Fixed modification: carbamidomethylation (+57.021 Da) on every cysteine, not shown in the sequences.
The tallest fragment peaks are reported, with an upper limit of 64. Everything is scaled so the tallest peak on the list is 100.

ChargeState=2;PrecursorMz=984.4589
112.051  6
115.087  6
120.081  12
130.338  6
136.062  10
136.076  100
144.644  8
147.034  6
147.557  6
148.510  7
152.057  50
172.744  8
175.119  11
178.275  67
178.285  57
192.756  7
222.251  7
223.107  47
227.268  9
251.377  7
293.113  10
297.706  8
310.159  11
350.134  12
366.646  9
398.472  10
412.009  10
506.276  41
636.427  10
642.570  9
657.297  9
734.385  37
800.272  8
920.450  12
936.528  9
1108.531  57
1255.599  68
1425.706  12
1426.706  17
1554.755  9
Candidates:
- SYYEGLFSTADLDSMLR (confidence 0.99)
Modifications: none
Elemental formula: C87H130N20O30S
Theoretical neutral mass: 1966.8982 Da
Precursor mass error: +2.5 ppm
Bonds covered: 8 of 16
Measured neutral mass: 1966.903 Da
Order taken from the database: S1-Y3, G5-L6, S8-T9, A10-D11, L12-D13, S14-L16
Ions assigned: 120.081 -> immonium F | 136.076 -> immonium Y | 175.119 -> y1 | 223.107 -> a2 | 293.113 -> int YE | 350.134 -> int YEG | 506.276 -> y4 | 734.385 -> y6 | 920.450 -> y8 | 1108.531 -> y10 | 1255.599 -> y11 | 1425.706 -> y13 | 1426.706 -> y13 13C | 1554.755 -> y14

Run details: Biological source: Mus musculus. Nuclei isolated, lysed in urea, trypsin digested, biotinylated peptides enriched with anti-biotin antibody (BioSITe), C18 desalted; nanoLC-MS/MS on Orbitrap Fusion Lumos, 95 min gradient, HCD. Cleavage enzyme: trypsin. The method of fragmentation was HCD.